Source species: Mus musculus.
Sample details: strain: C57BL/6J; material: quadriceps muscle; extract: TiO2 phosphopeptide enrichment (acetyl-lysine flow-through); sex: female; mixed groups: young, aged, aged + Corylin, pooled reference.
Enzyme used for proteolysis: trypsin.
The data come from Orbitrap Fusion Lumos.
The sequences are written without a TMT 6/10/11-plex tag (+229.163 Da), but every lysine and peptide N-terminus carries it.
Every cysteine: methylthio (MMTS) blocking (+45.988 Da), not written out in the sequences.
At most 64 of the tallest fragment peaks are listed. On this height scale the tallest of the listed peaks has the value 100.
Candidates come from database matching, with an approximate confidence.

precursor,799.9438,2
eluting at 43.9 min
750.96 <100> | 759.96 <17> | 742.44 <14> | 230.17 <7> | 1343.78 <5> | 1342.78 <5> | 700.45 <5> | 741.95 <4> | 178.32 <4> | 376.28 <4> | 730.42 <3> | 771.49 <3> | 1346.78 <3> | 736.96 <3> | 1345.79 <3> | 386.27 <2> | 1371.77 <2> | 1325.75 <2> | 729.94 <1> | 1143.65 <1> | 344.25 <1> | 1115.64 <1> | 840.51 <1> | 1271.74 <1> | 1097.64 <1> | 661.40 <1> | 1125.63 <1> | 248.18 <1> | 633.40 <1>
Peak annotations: y1 at 376.28; y4 at 700.45; y5 at 771.49; b1 at 386.27; b3 at 661.40; y6-H3PO4 at 840.51; y8-H3PO4 at 1115.64; b4-H3PO4 at 730.42; b8-H3PO4 at 1125.63; a3 at 633.40; prec-H3PO4²⁺ at 750.96; intact tag at 230.17
Peptide: RQFS(ph)APNLK
Posterior probability: 99%
Mods: phosphorylation on S4; Monoisotopic mass: 1597.8747 Da; Error: -1.0 ppm; Bond coverage: 5 of 8; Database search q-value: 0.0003; Protein: Isoform 3 of Kinesin-like protein KIF1B (Kif1b, Q60575-3); Residues: 1135-1143